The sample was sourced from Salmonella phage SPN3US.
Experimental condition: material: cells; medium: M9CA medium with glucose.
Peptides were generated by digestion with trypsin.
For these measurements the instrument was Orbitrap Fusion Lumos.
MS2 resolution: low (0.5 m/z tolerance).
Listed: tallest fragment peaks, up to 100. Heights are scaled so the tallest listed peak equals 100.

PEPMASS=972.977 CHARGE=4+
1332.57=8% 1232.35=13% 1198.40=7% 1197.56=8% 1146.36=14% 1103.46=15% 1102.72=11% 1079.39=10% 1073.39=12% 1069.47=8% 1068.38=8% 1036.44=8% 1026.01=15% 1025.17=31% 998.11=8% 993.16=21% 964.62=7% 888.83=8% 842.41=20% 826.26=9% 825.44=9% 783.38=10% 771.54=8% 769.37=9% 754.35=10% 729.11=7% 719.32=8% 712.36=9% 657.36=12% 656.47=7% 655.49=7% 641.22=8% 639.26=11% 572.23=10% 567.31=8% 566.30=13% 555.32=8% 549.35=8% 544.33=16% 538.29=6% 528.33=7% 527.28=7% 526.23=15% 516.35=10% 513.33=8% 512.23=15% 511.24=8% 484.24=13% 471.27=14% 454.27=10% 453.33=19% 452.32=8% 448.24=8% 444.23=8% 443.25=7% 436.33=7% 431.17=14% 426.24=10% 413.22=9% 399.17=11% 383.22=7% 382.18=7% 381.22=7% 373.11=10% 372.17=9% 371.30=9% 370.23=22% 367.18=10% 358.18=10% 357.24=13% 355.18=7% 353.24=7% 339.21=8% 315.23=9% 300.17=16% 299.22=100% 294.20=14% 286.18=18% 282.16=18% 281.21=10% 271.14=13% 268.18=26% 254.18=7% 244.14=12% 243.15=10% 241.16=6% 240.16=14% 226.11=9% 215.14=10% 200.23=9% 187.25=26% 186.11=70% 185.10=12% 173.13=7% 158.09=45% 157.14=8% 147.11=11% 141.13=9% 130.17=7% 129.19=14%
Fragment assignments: y1 (147.11), y2 (294.20), y4 (512.23), y6 (783.38), y9 (1068.38), y10 (1197.56), y13^2 (769.37), y18^2 (1025.17), y20^2 (1146.36), y22^2 (1232.35), b2 (186.11), b3 (299.22), b4 (370.23), b5 (471.27), b7 (655.49), b3-H2O (281.21), b3-NH3 (282.16), b4-NH3 (353.24), b5-H2O (453.33), b6-H2O (566.30), a2 (158.09), a3 (271.14), a5 (443.25), y10 M+1 (1198.40)
Matches:
1. NALATLAQDQEASLGDNKPADDLLNLEGLDRDM[Oxidation]AFK: confident, 99%
Modifications: oxidation on M33
Formula: C164H266N46O61S
Theoretical neutral mass: 3887.8847 Da
Bond coverage: 15 of 35
Neutral mass: 3887.879 Da
Stretches of unproven order: N1-A2, L6-A7, Q8-L14, G15-D16, N17-K18, P19-L23, L24-L26, G28-D30, R31-D32, M33-A34